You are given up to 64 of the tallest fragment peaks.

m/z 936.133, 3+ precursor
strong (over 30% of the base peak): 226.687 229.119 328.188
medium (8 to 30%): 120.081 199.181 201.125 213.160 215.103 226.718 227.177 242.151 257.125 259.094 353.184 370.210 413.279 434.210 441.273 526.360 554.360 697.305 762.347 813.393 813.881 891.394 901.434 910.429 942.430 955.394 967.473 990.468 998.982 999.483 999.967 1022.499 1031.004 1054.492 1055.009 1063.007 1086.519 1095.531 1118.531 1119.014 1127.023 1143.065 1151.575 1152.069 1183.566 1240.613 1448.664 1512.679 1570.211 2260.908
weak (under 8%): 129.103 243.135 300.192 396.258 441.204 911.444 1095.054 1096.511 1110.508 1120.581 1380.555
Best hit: IDVLLQQIEELGSEGKVEEAQGM[Oxidation]M[Oxidation]K
Confidence: 0.90
Intensity explained: 68%
Backbone bonds with an ion: 11 of 24
Protein: Luc7-like protein 3 (LUC7L3, O95232)
Species: Homo sapiens
Precursor neutral mass: 2805.377 Da
Annotated peaks:
129.10,y1-H2O
199.18,int(LL-CO)
201.13,a2
213.16,int(VL)
215.10,int(DV)
227.18,int(LL)
229.12,b2
242.15,int(LQ)
243.14,int(IE)
257.13,int(QQ)
259.09,int(EE)
300.19,a3
328.19,b3
370.21,int(LQQ)
413.28,a4
434.21,y4-CH4SO
441.27,b4
526.36,a5
554.36,b5
697.31,y6
762.35,y7-CH4SO
813.39,y15 2+
891.39,y8-CH4SO
910.43,y17-CH4SO 2+
942.43,y17 2+
955.39,y8
990.47,y18-NH3 2+
998.98,y18 2+
999.48,y18 2+ isotope
1031.00,y19-CH4SO 2+
1054.49,y19-NH3 2+
1063.01,y19 2+
1118.53,y20-NH3 2+
1127.02,y20 2+
1151.58,y21-CH4SO 2+
1152.07,y21-CH4SO 2+ isotope
1183.57,y21 2+
1512.68,y14

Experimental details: Sampled organism(s): Homo sapiens. Proteolysis was carried out with trypsin. The fragmentation method was HCD, and the measurements were made on Orbitrap Exploris 480.